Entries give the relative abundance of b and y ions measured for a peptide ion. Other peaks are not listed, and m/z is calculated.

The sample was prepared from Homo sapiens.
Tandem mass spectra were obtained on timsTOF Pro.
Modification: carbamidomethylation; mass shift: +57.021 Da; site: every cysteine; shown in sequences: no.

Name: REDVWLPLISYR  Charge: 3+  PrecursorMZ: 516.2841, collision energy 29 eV
    286.151 → 60 "b2"
    374.721 → 46 "y6 2+"
    401.178 → 100 "b3"
    425.214 → 52 "y3"
    500.246 → 72 "b4"
    538.298 → 32 "y4"
    651.382 → 48 "y5"
    686.326 → 63 "b5"
    748.435 → 76 "y6"
    799.410 → 26 "b6"
    861.519 → 24 "y7"

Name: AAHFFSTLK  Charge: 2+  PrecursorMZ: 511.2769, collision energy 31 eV
    280.140 → 41 "b3"
    361.245 → 69 "y3"
    427.209 → 64 "b4"
    448.277 → 79 "y4"
    574.277 → 36 "b5"
    595.345 → 40 "y5"
    742.413 → 100 "y6"
    762.357 → 33 "b7"
    879.472 → 38 "y7"

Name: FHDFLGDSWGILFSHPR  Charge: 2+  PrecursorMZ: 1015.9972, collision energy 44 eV
    272.172 → 74 "y2"
    285.135 → 71 "b2"
    400.162 → 54 "b3"
    496.263 → 45 "y4"
    547.230 → 100 "b4"
    643.331 → 63 "y5"
    660.314 → 78 "b5"
    717.336 → 61 "b6"
    756.415 → 39 "y6"
    832.362 → 66 "b7"
    869.499 → 37 "y7"
    926.521 → 17 "y8"
    1199.632 → 8 "y10"
    1371.680 → 96 "y12"

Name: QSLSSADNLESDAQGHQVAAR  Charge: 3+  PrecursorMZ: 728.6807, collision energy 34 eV
    416.214 → 54 "b4"
    416.262 → 50 "y4"
    469.252 → 81 "y9 2+"
    503.246 → 71 "b5"
    526.765 → 56 "y10 2+"
    544.320 → 25 "y5"
    570.281 → 85 "y11 2+"
    634.803 → 59 "y12 2+"
    681.379 → 44 "y6"
    738.401 → 28 "y7"
    803.353 → 46 "b8"
    805.880 → 46 "y15 2+"
    841.398 → 51 "y16 2+"
    866.459 → 37 "y8"
    884.890 → 52 "b17 2+"
    884.914 → 32 "y17 2+"
    928.430 → 57 "y18 2+"
    937.496 → 32 "y9"
    984.972 → 28 "y19 2+"
    1028.488 → 100 "y20 2+"
    1052.523 → 34 "y10"
    1139.555 → 39 "y11"
    1268.598 → 69 "y12"

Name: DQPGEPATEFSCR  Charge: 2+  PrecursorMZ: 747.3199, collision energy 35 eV
    527.210 → 90 "b5"
    799.340 → 100 "y6"
    870.377 → 36 "y7"
    967.430 → 43 "y8"
    1250.547 → 92 "y11"

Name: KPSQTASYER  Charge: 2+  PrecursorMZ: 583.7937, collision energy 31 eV
    304.162 → 100 "y2"
    554.257 → 59 "y4"
    625.294 → 52 "y5"
    726.342 → 83 "y6"
    941.432 → 43 "y8"
    1038.485 → 46 "y9"

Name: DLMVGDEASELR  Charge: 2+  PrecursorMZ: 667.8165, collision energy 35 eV
    360.159 → 24 "b3"
    504.278 → 36 "y4"
    575.315 → 29 "y5"
    704.357 → 17 "y6"
    760.318 → 24 "b7"
    819.384 → 19 "y7"
    876.406 → 100 "y8"
    975.474 → 30 "y9"
    1047.430 → 7 "b10"
    1106.515 → 41 "y10"

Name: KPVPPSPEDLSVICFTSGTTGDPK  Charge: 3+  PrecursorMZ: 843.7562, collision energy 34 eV
    325.223 → 62 "b3"
    505.743 → 100 "y10 2+"
    517.262 → 39 "y5"
    530.787 → 80 "b10 2+"
    574.303 → 71 "b11 2+"
    585.758 → 77 "y11 2+"
    618.309 → 50 "y6"
    623.838 → 78 "b12 2+"
    642.300 → 83 "y12 2+"
    675.331 → 62 "y7"
    762.363 → 69 "y8"
    832.456 → 52 "b8"
    863.411 → 31 "y9"
    884.453 → 57 "b16 2+"
    947.483 → 36 "b9"
    1010.479 → 65 "y10"
    1060.567 → 52 "b10"
    1147.599 → 28 "b11"
    1170.510 → 32 "y11"
    1246.668 → 17 "b12"

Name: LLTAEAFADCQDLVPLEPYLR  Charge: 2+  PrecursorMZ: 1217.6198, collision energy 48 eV
    288.203 → 13 "y2"
    528.303 → 3 "b5"
    548.319 → 41 "y4"
    599.340 → 13 "b6"
    677.362 → 9 "y5"
    746.408 → 11 "b7"
    790.446 → 7 "y6"
    817.445 → 7 "b8"
    887.499 → 100 "y7"
    932.472 → 8 "b9"
    986.567 → 6 "y8"
    1092.503 → 10 "b10"
    1099.651 → 15 "y9"
    1214.678 → 11 "y10"
    1220.562 → 10 "b11"
    1335.589 → 13 "b12"
    1342.737 → 4 "y11"
    1448.673 → 3 "b13"
    1502.767 → 7 "y12"
    1547.741 → 10 "b14"
    1617.794 → 2 "y13"
    1644.794 → 3 "b15"
    1688.831 → 3 "y14"

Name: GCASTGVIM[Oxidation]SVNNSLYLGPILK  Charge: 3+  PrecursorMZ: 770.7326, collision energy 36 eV
    373.281 → 45 "y3"
    376.129 → 40 "b4"
    470.334 → 71 "y4"
    477.176 → 8 "b5"
    527.355 → 100 "y5"
    616.356 → 98 "y11 2+"
    633.266 → 58 "b7"
    640.439 → 63 "y6"
    746.350 → 34 "b8"
    803.503 → 80 "y7"
    839.466 → 76 "y15 2+"
    893.386 → 62 "b9"
    916.587 → 43 "y8"
    1003.619 → 43 "y9"
    1079.486 → 50 "b11"
    1231.704 → 72 "y11"

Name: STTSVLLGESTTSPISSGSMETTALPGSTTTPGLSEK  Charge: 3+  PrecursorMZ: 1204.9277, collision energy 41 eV
    377.167 → 48 "b4"
    587.801 → 67 "y12 2+"
    589.319 → 71 "b6"
    630.346 → 100 "y6"
    644.343 → 92 "y13 2+"
    702.403 → 97 "b7"
    731.393 → 37 "y7"
    888.467 → 48 "b9"
    933.489 → 51 "y9"
    1020.521 → 61 "y10"
    1070.010 → 61 "y22 2+"
    1077.542 → 79 "y11"
    1174.595 → 77 "y12"
    1175.078 → 48 "y24 2+"
    1177.595 → 47 "b12"
    1218.594 → 59 "y25 2+"
    1264.627 → 34 "b13"
    1269.118 → 43 "y26 2+"
    1287.679 → 43 "y13"